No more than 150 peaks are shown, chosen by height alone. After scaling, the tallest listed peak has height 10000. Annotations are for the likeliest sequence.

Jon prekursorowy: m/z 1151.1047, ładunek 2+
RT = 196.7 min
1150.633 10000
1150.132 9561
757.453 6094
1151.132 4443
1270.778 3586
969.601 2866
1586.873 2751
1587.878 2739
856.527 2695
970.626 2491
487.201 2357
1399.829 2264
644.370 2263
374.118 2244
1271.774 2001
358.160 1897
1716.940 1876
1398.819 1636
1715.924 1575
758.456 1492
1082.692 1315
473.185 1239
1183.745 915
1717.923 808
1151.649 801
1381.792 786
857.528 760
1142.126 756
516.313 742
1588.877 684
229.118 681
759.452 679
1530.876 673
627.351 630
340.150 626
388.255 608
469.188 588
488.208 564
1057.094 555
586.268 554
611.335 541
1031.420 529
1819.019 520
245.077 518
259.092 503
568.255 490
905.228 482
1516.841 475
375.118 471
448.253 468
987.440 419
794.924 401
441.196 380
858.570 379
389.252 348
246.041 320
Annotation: 757.453 -> y6 | 1270.778 -> y11 | 969.601 -> y8 | 1586.873 -> y14 | 1587.878 -> y14 iso1 | 856.527 -> y7 | 487.201 -> b4 | 1399.829 -> y12 iso1 | 644.370 -> y5 | 374.118 -> int(DEE) | 1271.774 -> y11 iso1 | 358.160 -> b3 | 1716.940 -> y15 iso1 | 1398.819 -> y12 | 1715.924 -> y15 | 758.456 -> y6 iso1 | 1082.692 -> y9 | 473.185 -> int(DEEV) | 1183.745 -> y10 | 1381.792 -> y12-NH3 | 857.528 -> y7 iso1 | 516.313 -> y4 | 1588.877 -> y14 iso2 | 229.118 -> b2 | 627.351 -> y5-NH3 | 340.150 -> b3-H2O | 388.255 -> y3 | 469.188 -> b4-H2O | 488.208 -> b4 iso1 | 586.268 -> b5 | 1031.420 -> b9 | 245.077 -> int(DE) | 259.092 -> int(EE) | 568.255 -> b5-H2O | 375.118 -> int(DEE) iso1
Putative IDs: {"LDEEVEGMQSTILVLQQQLK": "high"}
Precursor error: +0.6 ppm | Source protein: Pre-mRNA-splicing regulator WTAP (WTAP, Q15007) | Protein positions: 211-230 | Organism: Homo sapiens | Precursor neutral mass: 2300.195 Da

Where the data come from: The material is from Homo sapiens. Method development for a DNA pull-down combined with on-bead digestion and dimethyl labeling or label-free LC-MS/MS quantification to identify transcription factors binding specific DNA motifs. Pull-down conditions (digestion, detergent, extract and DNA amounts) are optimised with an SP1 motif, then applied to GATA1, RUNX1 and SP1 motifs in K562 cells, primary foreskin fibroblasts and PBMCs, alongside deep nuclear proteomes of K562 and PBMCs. The sample: strain: K562; treatment: none (nuclear proteome); extract: nuclear extract, FASP digest; method: label-free, SAX fractionation; fraction: SAX pH 3. These are HCD spectra.